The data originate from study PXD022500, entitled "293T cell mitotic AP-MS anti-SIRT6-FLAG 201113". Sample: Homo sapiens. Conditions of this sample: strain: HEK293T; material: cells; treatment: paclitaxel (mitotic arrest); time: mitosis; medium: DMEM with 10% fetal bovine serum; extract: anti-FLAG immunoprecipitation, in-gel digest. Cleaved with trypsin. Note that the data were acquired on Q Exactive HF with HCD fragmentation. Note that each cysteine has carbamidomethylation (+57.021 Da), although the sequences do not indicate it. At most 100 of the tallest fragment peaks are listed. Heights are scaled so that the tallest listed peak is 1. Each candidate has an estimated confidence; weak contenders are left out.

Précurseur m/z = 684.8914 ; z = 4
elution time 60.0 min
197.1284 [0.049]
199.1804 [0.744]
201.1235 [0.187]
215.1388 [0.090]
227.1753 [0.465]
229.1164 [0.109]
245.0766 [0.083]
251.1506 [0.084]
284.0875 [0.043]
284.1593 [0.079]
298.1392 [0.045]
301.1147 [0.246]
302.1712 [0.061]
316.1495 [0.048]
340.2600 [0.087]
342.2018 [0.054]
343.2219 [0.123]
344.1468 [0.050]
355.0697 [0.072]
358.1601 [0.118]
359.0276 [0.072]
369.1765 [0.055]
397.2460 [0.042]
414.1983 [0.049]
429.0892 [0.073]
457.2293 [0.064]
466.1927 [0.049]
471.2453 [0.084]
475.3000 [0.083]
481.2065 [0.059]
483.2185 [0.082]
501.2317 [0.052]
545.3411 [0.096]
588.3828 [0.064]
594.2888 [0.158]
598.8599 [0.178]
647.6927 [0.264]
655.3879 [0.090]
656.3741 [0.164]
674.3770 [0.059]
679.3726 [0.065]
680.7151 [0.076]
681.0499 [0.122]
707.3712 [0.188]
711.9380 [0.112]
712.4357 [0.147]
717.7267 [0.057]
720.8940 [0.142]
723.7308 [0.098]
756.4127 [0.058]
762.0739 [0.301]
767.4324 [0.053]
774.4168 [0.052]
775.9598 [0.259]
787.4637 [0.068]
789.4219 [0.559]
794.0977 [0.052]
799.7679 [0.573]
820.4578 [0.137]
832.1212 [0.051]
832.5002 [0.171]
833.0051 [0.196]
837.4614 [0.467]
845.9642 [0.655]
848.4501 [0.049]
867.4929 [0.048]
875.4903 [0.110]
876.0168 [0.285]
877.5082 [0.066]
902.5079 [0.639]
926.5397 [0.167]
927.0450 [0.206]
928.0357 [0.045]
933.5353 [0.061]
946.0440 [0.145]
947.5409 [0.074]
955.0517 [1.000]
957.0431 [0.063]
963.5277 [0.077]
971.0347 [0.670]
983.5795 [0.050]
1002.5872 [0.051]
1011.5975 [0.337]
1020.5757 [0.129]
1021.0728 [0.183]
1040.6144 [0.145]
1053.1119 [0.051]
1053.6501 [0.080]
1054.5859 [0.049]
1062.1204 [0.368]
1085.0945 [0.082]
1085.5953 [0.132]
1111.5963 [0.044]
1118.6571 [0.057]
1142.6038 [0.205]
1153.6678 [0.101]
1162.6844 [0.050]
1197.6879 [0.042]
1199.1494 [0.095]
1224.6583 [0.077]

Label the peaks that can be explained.
- a2, 199.1804
- y17^2, 971.0347
- y15^2, 845.9642
- y16^2, 902.5079
- y21^3, 799.7679
- y14^2, 789.4219
- y22^3, 837.4614
- b2, 227.1753
- y20^3, 762.0739
- y17^3, 647.6927
- y20^2, 1142.6038
- internal-SI, 201.1235
- y18^2 iso1, 1021.0728
- y11^2, 598.8599
- y12^2, 656.3741
- y10, 1040.6144
- y13^2, 720.8940
- y19^2 iso1, 1085.5953
- y18^2, 1020.5757
- y18^3 iso1, 681.0499
- internal-LDE, 358.1601
- internal-LD, 229.1164
- y19^3, 723.7308
- y5, 545.3411
- y21^2, 1199.1494
- b3, 340.2600
- internal-ILDE, 471.2453
- internal-HL, 251.1506
- internal-DE, 245.0766
- y19^2, 1085.0945
- y18^3, 680.7151
- y7, 787.4637
- internal-LDEV, 457.2293
- b8, 933.5353
- y6, 674.3770
- internal-DEVH, 481.2065
- internal-ILD, 342.2018
- internal-DEV, 344.1468
- y9, 983.5795
- internal-PV, 197.1284

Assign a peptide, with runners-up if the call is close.
LLILDEVHLLHEDRGPVLESIVAR - 99%
Apparently also in the isolation window: NADLSITLGTSLQIRPSGNLPLATKR, charge 4, m/z 684.89; its peaks: b3 301.1147, b4 414.1983, y4 475.3000, b5 501.2317, y5 588.3828, y11 1153.6678